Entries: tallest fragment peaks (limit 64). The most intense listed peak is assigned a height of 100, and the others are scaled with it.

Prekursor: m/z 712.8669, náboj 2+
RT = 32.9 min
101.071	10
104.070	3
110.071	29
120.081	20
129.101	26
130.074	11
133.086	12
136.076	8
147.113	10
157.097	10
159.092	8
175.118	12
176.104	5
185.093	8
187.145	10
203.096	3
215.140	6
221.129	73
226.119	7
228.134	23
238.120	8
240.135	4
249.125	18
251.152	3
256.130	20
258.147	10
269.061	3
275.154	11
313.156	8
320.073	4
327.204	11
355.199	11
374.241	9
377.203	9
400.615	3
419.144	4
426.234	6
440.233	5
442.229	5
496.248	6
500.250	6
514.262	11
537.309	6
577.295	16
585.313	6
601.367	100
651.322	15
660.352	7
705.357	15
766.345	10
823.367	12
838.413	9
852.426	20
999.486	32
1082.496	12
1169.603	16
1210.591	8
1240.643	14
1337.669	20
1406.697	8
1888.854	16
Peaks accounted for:
y1 +R: 175.118
y4 +AGH: 440.233
y5 +H: 577.295
y6 +Q: 705.357
y7 +F: 852.426
y8 +F: 999.486
y8^2+: 500.250
y10 +GL: 1169.603
y10^2+: 585.313
y11 +A: 1240.643
y12 +P: 1337.669
b2 +SP: 185.093
b3 +A: 256.130
b4 +G: 313.156
b5 +L: 426.234
b3-H2O: 238.120
a2: 157.097
a3: 228.134
int PAG: 226.119
imm Q: 101.071
imm H: 110.071
imm F: 120.081
Shortlist: {"SPAGLFFQHAGHR": "good, 90%"}
Mods: none
Chemical formula: C65H93N21O16
Calculated monoisotopic mass: 1423.7109 Da
Bonds covered: 10 of 12
Source protein: WD-40 repeat-containing protein MSI4 (MSI4, O22607)
Neutral mass: 1423.719 Da
Order taken from the database: A10-H12

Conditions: Biological source: Arabidopsis thaliana. The study asks whether pseudouridine marks inherited germline small RNAs in Arabidopsis and mouse. This proteomics part immunoprecipitates GFP-tagged NHP2, a cofactor of the pseudouridine synthase DKC1, from Arabidopsis plants and compares it with control immunoprecipitations from wild-type Col-0 plants to find interacting proteins such as Argonautes. Sample conditions: extract: anti-GFP immunoprecipitation. The sample was digested using trypsin. Tandem mass spectra were obtained on Orbitrap Exploris 480.